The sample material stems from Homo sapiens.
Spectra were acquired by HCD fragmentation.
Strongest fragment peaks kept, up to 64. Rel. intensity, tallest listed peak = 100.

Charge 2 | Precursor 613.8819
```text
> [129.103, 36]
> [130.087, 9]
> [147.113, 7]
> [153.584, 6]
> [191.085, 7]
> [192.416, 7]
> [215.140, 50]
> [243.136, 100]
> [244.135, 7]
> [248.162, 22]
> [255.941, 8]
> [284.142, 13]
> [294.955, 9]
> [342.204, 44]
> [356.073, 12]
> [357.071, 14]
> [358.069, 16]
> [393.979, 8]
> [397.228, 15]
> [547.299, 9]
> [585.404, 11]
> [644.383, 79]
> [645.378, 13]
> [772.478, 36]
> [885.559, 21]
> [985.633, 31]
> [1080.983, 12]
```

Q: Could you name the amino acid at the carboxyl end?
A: Lysine, i.e. K.

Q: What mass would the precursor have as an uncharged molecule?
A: 1225.749 Da, calculated as (m/z − 1.00728) × 2.

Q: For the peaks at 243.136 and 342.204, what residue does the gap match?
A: The gap is 99.068, which matches valine (V), residue mass 99.068.

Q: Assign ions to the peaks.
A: y1-H2O = 129.10, y1-NH3 = 130.09, y1 = 147.11, a2 = 215.14, b2 = 243.14, y2 = 248.16, internal PW = 284.14, b3 = 342.20, internal PWI = 397.23, y5 = 644.38, y6 = 772.48, y7 = 885.56

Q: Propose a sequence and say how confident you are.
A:
- LEVIKPWITK (firm)